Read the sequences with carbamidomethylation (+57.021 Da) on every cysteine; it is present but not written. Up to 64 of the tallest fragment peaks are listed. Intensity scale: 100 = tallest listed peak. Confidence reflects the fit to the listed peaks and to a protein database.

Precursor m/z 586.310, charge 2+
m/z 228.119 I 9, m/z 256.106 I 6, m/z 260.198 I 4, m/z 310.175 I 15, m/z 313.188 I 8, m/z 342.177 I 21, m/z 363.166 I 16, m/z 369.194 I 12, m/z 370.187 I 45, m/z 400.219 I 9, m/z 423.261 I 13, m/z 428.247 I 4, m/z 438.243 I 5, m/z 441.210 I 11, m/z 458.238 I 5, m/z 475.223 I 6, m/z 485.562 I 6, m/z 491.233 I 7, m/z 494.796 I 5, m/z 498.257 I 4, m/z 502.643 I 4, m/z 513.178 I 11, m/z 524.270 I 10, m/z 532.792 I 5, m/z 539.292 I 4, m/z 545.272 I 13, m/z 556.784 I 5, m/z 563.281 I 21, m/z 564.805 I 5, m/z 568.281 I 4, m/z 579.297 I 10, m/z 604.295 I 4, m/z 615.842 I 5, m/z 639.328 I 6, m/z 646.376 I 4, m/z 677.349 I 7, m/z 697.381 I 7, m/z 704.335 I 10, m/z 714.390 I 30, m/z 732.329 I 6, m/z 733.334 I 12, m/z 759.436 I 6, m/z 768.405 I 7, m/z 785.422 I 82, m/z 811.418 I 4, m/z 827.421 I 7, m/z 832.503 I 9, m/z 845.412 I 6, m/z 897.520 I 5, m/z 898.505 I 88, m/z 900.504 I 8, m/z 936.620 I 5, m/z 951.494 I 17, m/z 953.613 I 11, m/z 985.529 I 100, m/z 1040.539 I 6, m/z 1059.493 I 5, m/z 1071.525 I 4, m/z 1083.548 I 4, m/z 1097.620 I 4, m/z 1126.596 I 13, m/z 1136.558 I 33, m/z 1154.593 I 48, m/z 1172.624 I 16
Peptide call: WSLAQYIYK
ID confidence: very high
Mods: none | Elemental formula: C58H82N12O14 | Calculated monoisotopic mass: 1170.6073 Da | Explained intensity: 46% | Cleavages seen: 6 of 8 | Observed mass: 1170.605 Da | Order taken from the database: Q5-Y6, Y8-K9
Assigned peaks: 310.175 [y2 +YK], 423.261 [y3 +I], 714.390 [y5 +QY], 785.422 [y6 +A], 898.505 [y7 +L], 985.529 [y8 +S], 458.238 [b4], 768.405 [y6-NH3], 256.106 [b2-H2O], 369.194 [b3-H2O], 568.281 [b5-H2O], 732.329 [b6-NH3], 845.412 [b7-NH3], 313.188 [int LAQ], 363.166 [int AQY], 400.219 [int SLAQ]

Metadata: The sample under study is from Flavobacterium johnsoniae. Digestion of the proteins employed trypsin. Spectrometer: timsTOF Pro.